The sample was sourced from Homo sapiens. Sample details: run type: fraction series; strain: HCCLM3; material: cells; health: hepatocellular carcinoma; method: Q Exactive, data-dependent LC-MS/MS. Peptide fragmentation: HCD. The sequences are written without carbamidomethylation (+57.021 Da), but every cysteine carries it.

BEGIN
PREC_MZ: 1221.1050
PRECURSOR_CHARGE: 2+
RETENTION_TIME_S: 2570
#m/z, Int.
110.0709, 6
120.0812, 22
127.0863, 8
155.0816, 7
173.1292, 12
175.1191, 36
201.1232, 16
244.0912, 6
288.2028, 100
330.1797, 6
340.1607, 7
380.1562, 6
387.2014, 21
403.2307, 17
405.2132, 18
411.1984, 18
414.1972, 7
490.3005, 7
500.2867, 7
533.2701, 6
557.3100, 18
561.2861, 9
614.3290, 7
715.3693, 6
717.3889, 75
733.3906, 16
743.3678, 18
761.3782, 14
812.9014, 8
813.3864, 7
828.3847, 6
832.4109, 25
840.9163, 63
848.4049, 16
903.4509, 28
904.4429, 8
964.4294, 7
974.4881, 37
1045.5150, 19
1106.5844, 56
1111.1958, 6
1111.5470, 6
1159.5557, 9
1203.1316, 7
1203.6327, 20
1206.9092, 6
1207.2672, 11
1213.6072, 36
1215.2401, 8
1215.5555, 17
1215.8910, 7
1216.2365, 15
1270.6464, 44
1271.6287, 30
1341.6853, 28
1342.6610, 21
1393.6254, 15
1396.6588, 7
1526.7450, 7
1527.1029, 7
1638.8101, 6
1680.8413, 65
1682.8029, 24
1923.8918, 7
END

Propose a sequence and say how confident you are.
  SLFGLGGEPGGGAAGPAAAADGGTVDLR (prob. 0.99)

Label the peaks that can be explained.
288.2028 [y2] | 717.3889 [y7] | 1680.8413 [y20] | 840.9163 [y20^2] | 1270.6464 [y14] | 974.4881 [y10] | 1213.6072 [y13] | 175.1191 [y1] | 1341.6853 [y15] | 903.4509 [y9] | 832.4109 [y8] | 120.0812 [Imm-F] | 387.2014 [b4-H2O] | 1045.5150 [y11] | 411.1984 [int PGGGAA] | 743.3678 [b8-H2O] | 557.3100 [b6-H2O] | 405.2132 [b4] | 403.2307 [y3] | 201.1232 [b2] | 733.3906 [a8] | 761.3782 [b8] | 173.1292 [a2] | 127.0863 [int PG-CO] | 1923.8918 [y23] | 500.2867 [b5-H2O] | 340.1607 [int PGGGA] | 1396.6588 [b17] | 1526.7450 [y18] | 614.3290 [b7-H2O] | 155.0816 [int PG] | 244.0912 [int GGE] | 330.1797 [b3-H2O]